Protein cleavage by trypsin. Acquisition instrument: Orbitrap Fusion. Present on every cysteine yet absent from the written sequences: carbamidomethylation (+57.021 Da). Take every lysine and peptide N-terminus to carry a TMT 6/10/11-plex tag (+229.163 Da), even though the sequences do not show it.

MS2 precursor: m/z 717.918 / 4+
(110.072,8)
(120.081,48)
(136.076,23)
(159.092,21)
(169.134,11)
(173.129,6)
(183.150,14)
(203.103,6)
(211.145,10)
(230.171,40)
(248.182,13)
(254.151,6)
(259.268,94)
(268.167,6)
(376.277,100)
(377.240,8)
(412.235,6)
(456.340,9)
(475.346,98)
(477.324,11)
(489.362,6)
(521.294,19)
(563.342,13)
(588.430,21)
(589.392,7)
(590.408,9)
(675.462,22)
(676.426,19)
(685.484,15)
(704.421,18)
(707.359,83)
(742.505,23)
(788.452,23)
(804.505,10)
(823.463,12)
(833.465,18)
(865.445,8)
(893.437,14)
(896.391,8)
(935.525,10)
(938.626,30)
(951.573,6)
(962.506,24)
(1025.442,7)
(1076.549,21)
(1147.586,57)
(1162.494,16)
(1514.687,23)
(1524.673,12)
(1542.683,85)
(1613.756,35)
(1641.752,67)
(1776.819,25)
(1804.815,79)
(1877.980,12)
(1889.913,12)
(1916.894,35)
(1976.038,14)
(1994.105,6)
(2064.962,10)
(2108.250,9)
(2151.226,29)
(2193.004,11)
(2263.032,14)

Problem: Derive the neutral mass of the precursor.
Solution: The neutral mass is 2867.643 Da, from (m/z − 1.00728) × 4.

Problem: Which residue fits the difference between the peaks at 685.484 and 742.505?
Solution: The two peaks differ by 57.021; this matches glycine (G), residue mass 57.021.

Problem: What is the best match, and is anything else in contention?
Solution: VFLDEENAIATVQTGIPVGPLVK, probability 99%

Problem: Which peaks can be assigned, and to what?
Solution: 376.28 = y1, 475.35 = y2, 588.43 = y3, 685.48 = y4, 742.51 = y5, 938.63 = y7, 589.39 = b3, 704.42 = b4, 833.47 = b5, 962.51 = b6, 1076.55 = b7, 1147.59 = b8, 676.43 = a4, 254.15 = internal PVG, 268.17 = internal GIP, 120.08 = Imm-F, 230.17 = cleaved tag

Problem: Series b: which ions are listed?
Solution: b3, b4, b5, b6, b7 and b8.

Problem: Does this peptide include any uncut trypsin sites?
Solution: Count: 0.

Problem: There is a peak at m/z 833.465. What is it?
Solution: The peak at m/z 833.465 comes from b5, that is, the first 5 residues (VFLDE), charge 1+.